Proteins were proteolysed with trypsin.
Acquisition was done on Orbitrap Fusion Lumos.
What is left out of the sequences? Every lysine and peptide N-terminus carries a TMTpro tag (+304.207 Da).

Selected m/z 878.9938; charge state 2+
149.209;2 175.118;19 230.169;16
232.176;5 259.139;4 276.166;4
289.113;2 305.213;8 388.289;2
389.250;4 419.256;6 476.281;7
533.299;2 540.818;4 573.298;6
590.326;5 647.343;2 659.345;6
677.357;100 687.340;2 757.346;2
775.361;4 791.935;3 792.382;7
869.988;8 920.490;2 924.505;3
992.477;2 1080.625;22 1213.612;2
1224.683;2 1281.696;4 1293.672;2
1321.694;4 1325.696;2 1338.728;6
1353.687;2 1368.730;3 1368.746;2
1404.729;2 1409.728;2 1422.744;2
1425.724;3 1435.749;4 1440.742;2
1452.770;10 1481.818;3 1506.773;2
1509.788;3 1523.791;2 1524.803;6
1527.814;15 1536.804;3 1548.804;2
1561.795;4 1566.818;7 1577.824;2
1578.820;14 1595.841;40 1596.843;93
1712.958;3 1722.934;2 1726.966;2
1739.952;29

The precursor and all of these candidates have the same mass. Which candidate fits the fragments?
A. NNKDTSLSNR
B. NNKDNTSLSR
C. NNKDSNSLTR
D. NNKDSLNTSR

NNKDSNSLTR, listed as C.

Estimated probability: 0.99
Peak annotations: 175.118 is y1, 259.139 is y2-NH3, 276.166 is y2, 289.113 is internal-SNS, 305.213 is tag ion, 389.250 is y3, 419.256 is b1, 476.281 is y4, 533.299 is b2, 573.298 is y5-NH3, 590.326 is y5, 659.345 is y6-H2O, 677.357 is y6, 775.361 is y7-NH3, 791.935 is b9^2, 792.382 is y7, 869.988 is precursor-H2O^2, 1080.625 is b4, 1224.683 is y8, 1281.696 is b6, 1321.694 is y9-NH3, 1338.728 is y9, 1368.730 is b7, 1481.818 is b8